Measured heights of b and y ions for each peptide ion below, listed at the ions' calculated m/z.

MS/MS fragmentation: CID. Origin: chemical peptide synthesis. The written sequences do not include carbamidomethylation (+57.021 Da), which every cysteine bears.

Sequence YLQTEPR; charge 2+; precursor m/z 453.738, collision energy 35
175.119:40 y1+ / 272.172:290 y2+ / 277.155:350 b2+ / 315.664:200 y5++ / 372.206:50 y6++
401.214:150 y3+ / 405.213:200 b3+ / 502.262:490 y4+ / 506.261:60 b4+ / 630.321:999 y5+
635.304:90 b5+ / 743.405:40 y6+

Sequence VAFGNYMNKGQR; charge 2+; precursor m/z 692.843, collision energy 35
303.178:10 y2+ / 318.181:20 b3+ / 360.199:190 y3+ / 375.203:10 b4+ / 448.724:40 y7++
488.294:130 y4+ / 489.246:40 b5+ / 505.745:60 y8++ / 534.256:290 y9++ / 602.337:180 y5+
607.790:999 y10++ / 643.309:410 y11++ / 652.309:100 b6+ / 733.377:290 y6+ / 783.349:20 b7+
896.441:230 y7+ / 897.392:90 b8+ / 1010.484:100 y8+ / 1025.487:40 b9+ / 1067.505:190 y9+
1082.509:10 b10+ / 1210.567:60 b11+ / 1214.573:100 y10+

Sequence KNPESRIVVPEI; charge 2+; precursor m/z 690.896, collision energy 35
243.145:70 b2+ / 261.145:20 y2+ / 340.198:30 b3+ / 356.690:20 b6++ / 358.197:490 y3+
413.263:50 y7++ / 457.266:120 y4+ / 462.767:30 b8++ / 469.241:30 b4+ / 512.301:120 b9++
521.301:10 y9++ / 556.334:30 y5+ / 560.827:120 b10++ / 569.827:40 y10++ / 625.349:370 b11++
626.848:110 y11++ / 669.418:90 y6+ / 712.374:30 b6+ / 825.458:40 b7+ / 912.551:90 y8+
924.526:180 b8+ / 1023.595:999 b9+ / 1041.594:20 y9+ / 1120.647:20 b10+ / 1138.647:430 y10+
1252.690:120 y11+

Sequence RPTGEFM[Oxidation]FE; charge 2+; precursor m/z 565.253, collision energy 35
254.161:140 b2+ / 295.129:609 y2+ / 355.209:30 b3+ / 418.192:310 b7++ / 442.164:110 y3+
491.726:999 b8++ / 541.273:140 b5+ / 589.233:60 y4+ / 688.341:160 b6+ / 775.297:10 y6+
835.377:999 b7+ / 876.344:120 y7+ / 982.445:300 b8+

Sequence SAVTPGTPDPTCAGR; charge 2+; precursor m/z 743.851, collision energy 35
258.145:30 b3+ / 303.178:40 y3+ / 359.193:190 b4+ / 437.198:20 y8++ / 456.245:10 b5+
463.208:40 y4+ / 487.722:10 y9++ / 513.267:20 b6+ / 516.232:10 y10++ / 564.759:999 y11++
614.314:250 b7+ / 615.283:559 y12++ / 661.309:210 y6+ / 664.817:80 y13++ / 700.335:70 y14++
711.367:170 b8+ / 776.336:10 y7+ / 826.394:70 b9+ / 873.388:599 y8+ / 974.436:60 y9+
1031.458:60 y10+ / 1128.510:789 y11+ / 1184.525:30 b12+ / 1229.558:150 y12+ / 1255.562:10 b13+
1312.584:40 b14+

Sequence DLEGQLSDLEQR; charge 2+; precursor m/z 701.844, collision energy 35
229.118:67 b2+ / 303.178:122 y2+ / 358.161:122 b3+ / 415.182:67 b4+ / 430.727:13 y7++
432.220:230 y3+ / 494.757:27 y8++ / 523.267:27 y9++ / 543.241:149 b5+ / 545.304:175 y4+
587.789:378 y10++ / 644.331:67 y11++ / 656.325:446 b6+ / 660.331:310 y5+ / 743.357:135 b7+
747.363:999 y6+ / 858.384:81 b8+ / 860.447:621 y7+ / 971.468:175 b9+ / 988.506:95 y8+
1045.527:405 y9+ / 1100.511:122 b10+ / 1174.570:40 y10+ / 1228.569:95 b11+

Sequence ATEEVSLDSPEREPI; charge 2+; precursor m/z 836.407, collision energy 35
358.197:40 y3+ / 431.177:40 b4+ / 514.298:110 y4+ / 530.246:100 b5+ / 617.278:40 b6+
643.341:30 y5+ / 657.812:40 b12++ / 685.844:30 y12++ / 722.334:200 b13++ / 730.362:80 b7+
740.394:470 y6+ / 750.365:50 y13++ / 770.860:130 b14++ / 800.889:20 y14++ / 827.426:270 y7+
845.389:30 b8+ / 932.421:210 b9+ / 942.453:390 y8+ / 1029.474:10 b10+ / 1055.537:120 y9+
1142.569:360 y10+ / 1158.516:70 b11+ / 1241.637:50 y11+ / 1314.617:230 b12+ / 1370.680:30 y12+
1443.660:999 b13+

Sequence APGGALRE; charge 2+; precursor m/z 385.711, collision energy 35
169.097:70 b2+ / 226.119:10 b3+ / 283.140:20 b4+ / 301.666:20 y6++ / 304.162:10 y2+
312.185:20 b7++ / 350.193:999 y7++ / 354.177:20 b5+ / 417.246:50 y3+ / 488.283:30 y4+
545.304:40 y5+ / 602.326:330 y6+ / 623.362:10 b7+ / 699.378:20 y7+

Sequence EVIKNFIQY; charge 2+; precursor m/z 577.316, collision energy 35
182.081:250 y1+ / 229.118:100 b2+ / 292.674:500 b5++ / 310.140:549 y2+ / 342.202:50 b3+
406.719:20 y6++ / 422.750:30 b7++ / 423.224:180 y3+ / 463.261:70 y7++ / 486.779:999 b8++
584.340:20 b5+ / 684.335:120 y5+ / 731.409:120 b6+ / 812.430:250 y6+ / 844.493:789 b7+
925.514:250 y7+ / 972.551:410 b8+

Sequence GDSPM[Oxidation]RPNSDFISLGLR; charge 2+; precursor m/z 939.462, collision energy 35
805.493:125 y7+ / 853.438:999 y15++ / 1073.432:47 b10+ / 1218.648:31 y11+